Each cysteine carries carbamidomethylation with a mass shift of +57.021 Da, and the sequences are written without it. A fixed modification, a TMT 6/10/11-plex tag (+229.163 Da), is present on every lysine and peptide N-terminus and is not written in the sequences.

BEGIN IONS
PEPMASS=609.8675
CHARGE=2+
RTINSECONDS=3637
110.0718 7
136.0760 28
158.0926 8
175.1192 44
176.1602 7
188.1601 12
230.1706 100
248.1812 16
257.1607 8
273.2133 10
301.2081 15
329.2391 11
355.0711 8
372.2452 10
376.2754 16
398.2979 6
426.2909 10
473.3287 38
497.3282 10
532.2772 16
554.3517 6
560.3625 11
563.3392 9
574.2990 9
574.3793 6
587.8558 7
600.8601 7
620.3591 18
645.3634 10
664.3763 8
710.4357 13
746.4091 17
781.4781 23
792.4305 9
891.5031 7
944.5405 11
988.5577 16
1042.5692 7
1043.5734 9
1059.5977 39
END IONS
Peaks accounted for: 376.28 -> y1, 473.33 -> y2, 574.38 -> y3, 301.21 -> b1, 372.25 -> b2, 532.28 -> b3, 645.36 -> b4, 746.41 -> b5, 273.21 -> a1, 600.86 -> p-H2O++, 230.17 -> whole tag
Peptide matches: {"AACLTPK": "99%"}
Modified residues: only the fixed ones | Molecular formula: C48[13C]8H97N11[15N]2O14S | Error: -0.3 ppm | Bonds covered: 6 of 6 | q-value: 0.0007 | Measured neutral mass: 1217.720 Da | Residues whose order the peaks leave open: none

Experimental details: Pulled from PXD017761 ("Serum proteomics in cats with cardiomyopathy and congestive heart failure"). Taxonomy: Felis catus. The protease used was trypsin. Source instrument: Q Exactive.